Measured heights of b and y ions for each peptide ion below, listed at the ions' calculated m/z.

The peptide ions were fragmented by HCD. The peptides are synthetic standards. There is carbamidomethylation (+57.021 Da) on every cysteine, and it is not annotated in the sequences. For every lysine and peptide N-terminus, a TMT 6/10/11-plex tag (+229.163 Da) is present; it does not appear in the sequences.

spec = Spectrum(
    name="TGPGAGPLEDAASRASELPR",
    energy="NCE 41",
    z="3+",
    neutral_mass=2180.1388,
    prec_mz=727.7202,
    moz=[175.12, 272.17, 331.22, 385.26, 388.24, 414.74, 458.25, 493.77, 514.30, 529.29, 542.31, 586.80, 601.33, 613.35, 651.33, 670.37, 672.37, 755.40, 756.39, 784.90, 790.92, 820.42, 834.43, 848.93, 880.51, 897.46, 898.95, 925.97, 955.49, 1004.02, 1009.55, 1057.57, 1124.58],
    y=[44, 30, 30, 41, 28, 3, 3, 5, 7, 100, 28, 15, 16, 32, 2, 93, 31, 5, 9, 11, 2, 6, 5, 4, 8, 13, 24, 16, 2, 5, 5, 6, 15],
    ion=["y1", "y2", "b1", "y3", "b2", "y7^2+", "y8^2+", "y9^2+", "y4", "y10^2+", "b4", "y11^2+", "y5", "b5", "y12^2+", "b6", "y6", "b14^2+", "y14^2+", "y15^2+", "b15^2+", "y16^2+", "b16^2+", "y17^2+", "b8", "y18^2+", "b17^2+", "y19^2+", "b18^2+", "b19^2+", "b9", "y10", "b10"]
)

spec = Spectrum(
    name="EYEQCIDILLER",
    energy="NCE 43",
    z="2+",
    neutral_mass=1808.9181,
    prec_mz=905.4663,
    moz=[175.12, 304.16, 359.21, 417.25, 522.28, 530.33, 643.41, 651.32, 758.44, 779.38, 871.52, 939.41, 1031.56, 1052.49, 1159.61, 1167.52, 1280.60, 1451.72],
    y=[100, 13, 78, 10, 29, 11, 58, 34, 4, 24, 2, 12, 2, 2, 2, 23, 2, 2],
    ion=["y1", "y2", "b1", "y3", "b2", "y4", "y5", "b3", "y6", "b4", "y7", "b5", "y8", "b6", "y9", "b7", "b8", "y11"]
)

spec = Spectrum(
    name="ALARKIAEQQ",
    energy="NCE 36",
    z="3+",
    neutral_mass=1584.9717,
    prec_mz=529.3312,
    moz=[147.08, 275.14, 301.21, 321.22, 414.29, 485.33, 499.85, 556.39, 591.91, 643.39, 656.43, 720.46, 945.56],
    y=[100, 14, 40, 14, 40, 26, 14, 7, 14, 67, 83, 48, 14],
    ion=["y1", "y2", "b1", "b4^2+", "b2", "b3", "b5^2+", "b6^2+", "b7^2+", "y9^2+", "b8^2+", "b9^2+", "y6"]
)

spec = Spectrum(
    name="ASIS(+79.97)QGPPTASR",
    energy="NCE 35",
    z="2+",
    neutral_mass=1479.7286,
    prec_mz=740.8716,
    moz=[175.12, 262.15, 301.21, 333.19, 388.24, 501.32, 531.29, 628.34, 685.36, 813.42, 853.40],
    y=[100, 18, 91, 17, 75, 36, 15, 79, 66, 45, 15],
    ion=["y1", "y2", "b1", "y3", "b2", "b3", "y5", "y6", "y7", "y8", "b6"]
)

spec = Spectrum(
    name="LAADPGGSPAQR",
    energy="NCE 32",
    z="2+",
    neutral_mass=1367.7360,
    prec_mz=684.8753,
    moz=[175.12, 343.25, 414.29, 471.27, 485.33, 600.36, 769.40, 811.45, 884.42, 898.48, 955.46, 1026.50, 1066.57, 1194.63],
    y=[6, 10, 7, 3, 5, 84, 100, 2, 2, 5, 2, 6, 1, 2],
    ion=["y1", "b1", "b2", "y4", "b3", "b4", "y8", "b7", "y9", "b8", "y10", "y11", "b10", "b11"]
)

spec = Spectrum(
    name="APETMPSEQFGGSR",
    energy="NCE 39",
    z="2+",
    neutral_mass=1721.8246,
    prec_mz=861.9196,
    moz=[175.12, 262.15, 301.21, 319.17, 376.19, 398.26, 523.26, 527.30, 628.35, 651.32, 759.39, 780.36, 867.40, 943.48, 964.45, 1072.52, 1095.49, 1196.54, 1200.58, 1325.58, 1422.63, 1548.72],
    y=[17, 2, 100, 2, 10, 3, 9, 18, 27, 21, 27, 5, 4, 3, 37, 6, 7, 14, 4, 5, 43, 4],
    ion=["y1", "y2", "b1", "y3", "y4", "b2", "y5", "b3", "b4", "y6", "b5", "y7", "y8", "b7", "y9", "b8", "y10", "y11", "b9", "y12", "y13", "b13"]
)

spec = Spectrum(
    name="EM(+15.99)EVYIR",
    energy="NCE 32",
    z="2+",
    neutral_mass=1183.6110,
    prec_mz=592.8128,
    moz=[175.12, 288.20, 359.21, 451.27, 506.25, 550.33, 635.29, 679.38, 734.36, 826.41, 897.42, 1010.51],
    y=[100, 6, 21, 5, 3, 37, 21, 8, 29, 4, 39, 17],
    ion=["y1", "y2", "b1", "y3", "b2", "y4", "b3", "y5", "b4", "y6", "b5", "b6"]
)

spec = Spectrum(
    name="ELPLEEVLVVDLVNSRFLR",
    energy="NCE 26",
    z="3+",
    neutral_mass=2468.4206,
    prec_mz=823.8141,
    moz=[175.12, 288.20, 296.19, 339.71, 359.21, 396.73, 435.27, 446.26, 472.30, 502.80, 560.32, 609.85, 659.39, 682.43, 715.93, 765.46, 792.45, 811.48, 829.98, 891.52, 894.50, 940.52, 951.05, 999.57, 1004.60, 1018.09, 1039.59, 1056.11, 1091.62, 1119.63, 1148.16, 1152.67, 1218.70, 1251.74, 1317.76, 1350.81, 1465.84],
    y=[22, 2, 1, 3, 24, 2, 5, 2, 32, 100, 4, 3, 3, 7, 3, 11, 3, 11, 8, 2, 2, 29, 3, 61, 9, 9, 21, 24, 6, 6, 33, 12, 5, 6, 2, 3, 24],
    ion=["y1", "y2", "y4^2+", "y5^2+", "b1", "y6^2+", "y3", "y7^2+", "b2", "y8^2+", "y9^2+", "y10^2+", "y11^2+", "b4", "y12^2+", "y13^2+", "y6", "b5", "y14^2+", "y7", "y15^2+", "b6", "y16^2+", "y17^2+", "y8", "b16^2+", "b7", "y18^2+", "b17^2+", "y9", "b18^2+", "b8", "y10", "b9", "y11", "b10", "b11"]
)

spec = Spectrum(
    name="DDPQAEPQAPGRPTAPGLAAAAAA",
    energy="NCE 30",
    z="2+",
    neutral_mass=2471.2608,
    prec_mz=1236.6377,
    moz=[345.20, 460.22, 685.34, 712.40, 746.37, 756.37, 845.42, 880.94, 885.42, 957.98, 981.54, 1007.03, 1014.52, 1050.04, 1085.56, 1110.53, 1121.08, 1156.60, 1181.56, 1192.11, 1291.71, 1362.75, 1491.74, 1587.86, 1716.90, 1760.88, 1787.94],
    y=[11, 100, 6, 5, 1, 9, 1, 4, 44, 1, 2, 2, 6, 7, 14, 5, 21, 28, 12, 23, 13, 4, 2, 22, 2, 2, 2],
    ion=["b1", "b2", "b4", "y9", "b12^2+", "b5", "b14^2+", "b15^2+", "b6", "b17^2+", "y12", "y22^2+", "b18^2+", "b19^2+", "b20^2+", "b8", "b21^2+", "b22^2+", "b9", "b23^2+", "y15", "y16", "b12", "y18", "y19", "b15", "y20"]
)